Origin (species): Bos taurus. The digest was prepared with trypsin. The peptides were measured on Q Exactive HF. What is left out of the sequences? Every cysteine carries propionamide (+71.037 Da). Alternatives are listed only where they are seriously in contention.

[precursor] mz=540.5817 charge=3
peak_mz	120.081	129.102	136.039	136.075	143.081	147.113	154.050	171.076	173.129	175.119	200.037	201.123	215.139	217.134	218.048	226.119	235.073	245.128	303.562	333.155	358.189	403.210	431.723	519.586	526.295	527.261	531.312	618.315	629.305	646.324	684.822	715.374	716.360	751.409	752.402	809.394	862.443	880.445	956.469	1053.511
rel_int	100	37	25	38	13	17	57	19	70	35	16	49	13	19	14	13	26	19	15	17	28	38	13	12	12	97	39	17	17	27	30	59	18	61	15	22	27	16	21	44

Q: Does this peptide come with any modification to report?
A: Yes. The peptide carries the following: oxidation on M2.

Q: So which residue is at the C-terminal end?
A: Arginine, written R.

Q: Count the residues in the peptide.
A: 13 residues in total.

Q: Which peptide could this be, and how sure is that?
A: SM[Oxidation]QGFPFYDKPMR (prob. 0.99)

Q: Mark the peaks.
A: y1 = 175.119 | y3 = 403.210 | y4 = 531.312 | y5 = 646.324 | y6 = 809.394 | y7 = 956.469 | y8 = 1053.511 | y8(2+) = 527.261 | y10(2+) = 629.305 | b2 = 235.073 | y11-NH3(2+) = 684.822 | b2-CH4SO = 171.076 | internal FP-CO = 217.134 | internal FP = 245.128 | internal QGF = 333.155 | immonium F = 120.081 | immonium Y = 136.075

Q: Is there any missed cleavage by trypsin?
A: The peptide contains none.

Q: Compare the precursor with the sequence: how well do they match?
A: The m/z calculates to 540.5830, so the error is -2.4 ppm.

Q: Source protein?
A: U1 small nuclear ribonucleoprotein A (SNRPA, Q2KIR1), residues 71 to 83.